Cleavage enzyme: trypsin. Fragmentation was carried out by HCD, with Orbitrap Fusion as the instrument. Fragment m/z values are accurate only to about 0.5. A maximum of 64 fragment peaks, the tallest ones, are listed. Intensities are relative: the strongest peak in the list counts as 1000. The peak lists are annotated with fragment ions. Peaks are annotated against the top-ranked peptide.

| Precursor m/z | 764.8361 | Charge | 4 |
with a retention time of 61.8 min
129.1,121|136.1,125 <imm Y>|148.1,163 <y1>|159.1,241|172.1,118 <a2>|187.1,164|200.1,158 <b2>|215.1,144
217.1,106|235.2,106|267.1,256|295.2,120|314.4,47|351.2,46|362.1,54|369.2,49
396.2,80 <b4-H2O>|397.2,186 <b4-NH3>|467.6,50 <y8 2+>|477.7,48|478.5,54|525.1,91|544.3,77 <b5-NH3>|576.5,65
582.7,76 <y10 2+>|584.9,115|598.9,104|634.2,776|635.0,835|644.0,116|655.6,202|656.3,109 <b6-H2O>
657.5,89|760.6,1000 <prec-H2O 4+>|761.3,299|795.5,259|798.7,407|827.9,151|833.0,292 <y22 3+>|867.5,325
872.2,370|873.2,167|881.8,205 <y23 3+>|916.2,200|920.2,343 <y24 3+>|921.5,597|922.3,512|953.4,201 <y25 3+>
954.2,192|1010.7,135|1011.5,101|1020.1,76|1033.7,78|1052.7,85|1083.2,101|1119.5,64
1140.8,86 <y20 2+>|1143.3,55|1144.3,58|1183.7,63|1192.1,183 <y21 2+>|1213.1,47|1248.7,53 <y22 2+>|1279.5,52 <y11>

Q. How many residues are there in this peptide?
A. 27 residues.

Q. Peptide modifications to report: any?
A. None.

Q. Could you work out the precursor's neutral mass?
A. Taking the proton mass 1.00728 off the m/z and then multiplying by 4 gives 3055.315 Da.

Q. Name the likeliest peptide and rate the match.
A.
1. QAVDFLCNEGHIYSTVDDDHFKSTDAE, probability 0.99

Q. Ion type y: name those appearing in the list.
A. y1, y8, y10, y11, y20, y21, y22, y23, y24 and y25.